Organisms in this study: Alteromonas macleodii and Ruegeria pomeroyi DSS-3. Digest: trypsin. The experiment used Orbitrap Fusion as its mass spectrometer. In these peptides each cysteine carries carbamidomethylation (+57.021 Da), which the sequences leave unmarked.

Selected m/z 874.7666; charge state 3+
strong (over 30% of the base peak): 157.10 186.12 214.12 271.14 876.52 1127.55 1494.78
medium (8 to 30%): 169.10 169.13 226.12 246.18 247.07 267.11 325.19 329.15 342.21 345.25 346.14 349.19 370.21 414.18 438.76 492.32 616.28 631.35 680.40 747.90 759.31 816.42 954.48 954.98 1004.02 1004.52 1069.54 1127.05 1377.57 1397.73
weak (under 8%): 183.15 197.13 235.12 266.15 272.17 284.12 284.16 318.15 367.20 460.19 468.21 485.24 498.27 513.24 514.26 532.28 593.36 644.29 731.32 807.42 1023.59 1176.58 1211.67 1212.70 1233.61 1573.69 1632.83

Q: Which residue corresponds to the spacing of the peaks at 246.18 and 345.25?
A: It works out to 99.07, which fits valine (V) (residue mass 99.07).

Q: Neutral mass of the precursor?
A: 2621.278 Da; that is (m/z − 1.00728) times 3.

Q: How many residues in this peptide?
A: 24 residues long.

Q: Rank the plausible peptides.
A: GVNVDMVFEHPGESTFPVSTFVVK
Est. probability: 99%
Runners-up: nothing close

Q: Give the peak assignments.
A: 157.10 [b2], 169.13 [int PV-CO], 186.12 [int VN-CO], 197.13 [int PV], 214.12 [int VN], 235.12 [int HP], 246.18 [y2], 247.07 [int DM], 266.15 [int PVS-H2O], 267.11 [int EH], 271.14 [b3], 284.12 [int PGE], 284.16 [int PVS], 329.15 [int NVD], 342.21 [a4], 345.25 [y3], 346.14 [int VDM], 370.21 [b4], 414.18 [int FEH], 438.76 [y8^2], 460.19 [int NVDM], 468.21 [b5-NH3], 492.32 [y4], 513.24 [int VFEH], 532.28 [int PVSTF], 593.36 [y5], 616.28 [b6], 631.35 [int PVSTFV], 680.40 [y6], 747.90 [y14^2], 807.42 [y15-H2O^2], 816.42 [y15^2], 876.52 [y8], 954.48 [y17^2], 954.98 [y17^2 iso1], 1004.02 [y18^2], 1004.52 [y18^2 iso1], 1023.59 [y9], 1069.54 [y19^2], 1127.05 [y20^2], 1127.55 [y20^2 iso1], 1176.58 [y21^2], 1211.67 [y11], 1233.61 [y22^2], 1397.73 [y13], 1494.78 [y14]